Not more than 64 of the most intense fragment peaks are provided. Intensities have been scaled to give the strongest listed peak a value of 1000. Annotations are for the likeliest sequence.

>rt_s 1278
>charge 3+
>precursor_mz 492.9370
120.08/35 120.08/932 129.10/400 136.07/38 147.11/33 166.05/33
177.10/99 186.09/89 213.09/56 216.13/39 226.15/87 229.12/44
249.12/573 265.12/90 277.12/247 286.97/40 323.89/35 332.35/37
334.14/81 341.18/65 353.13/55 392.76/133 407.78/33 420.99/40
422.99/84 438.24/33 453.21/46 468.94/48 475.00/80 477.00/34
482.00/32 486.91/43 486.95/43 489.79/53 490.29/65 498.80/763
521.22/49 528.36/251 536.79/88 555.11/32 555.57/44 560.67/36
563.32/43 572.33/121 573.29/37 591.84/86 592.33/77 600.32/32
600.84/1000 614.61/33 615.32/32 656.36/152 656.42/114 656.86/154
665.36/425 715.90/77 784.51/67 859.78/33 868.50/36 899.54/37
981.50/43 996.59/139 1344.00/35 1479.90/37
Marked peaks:
y1 +K 147.11
y4 +PRK 528.36
y5 +Q 656.42
y6 +K 784.51
y6^2+ 392.76
y7 +D 899.54
y8 +P 996.59
y8^2+ 498.80
y9^2+ +F 572.33
y10^2+ +G 600.84
y11^2+ +E 665.36
b2 +FE 277.12
b3 +G 334.14
y1-H2O 129.10
y8-H2O^2+ 489.79
y8-NH3^2+ 490.29
y9-H2O^2+ 563.32
y10-H2O^2+ 591.84
y10-NH3^2+ 592.33
y11-H2O^2+ 656.36
a2 249.12
internal-PD 213.09
internal-PDK 341.18
imm(F) 120.08
y11-H2O^2+ isotope 656.86
Rank 1: FEGFPDKQPRKK (99%)
Calculated mass: 1475.7885 Da
Mass error: +0.5 ppm
Explained intensity: 76%
Bond coverage: 9 of 11
Protein match: Protein S100-A4 (S100A4, P26447)
Residues: 90-101
Organism: Homo sapiens
Order taken from the database: P9-K11

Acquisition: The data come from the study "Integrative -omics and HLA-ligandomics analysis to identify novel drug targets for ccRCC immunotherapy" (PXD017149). The specimen is from Homo sapiens. The sample: material: tumor tissue; clinical group: clear cell renal cell carcinoma; extract: HLA class II peptides (Tü39 and L243 immunoprecipitation). Sample preparation did not include digestion with a protease. For these measurements the instrument was LTQ Orbitrap and fragmentation was done by HCD.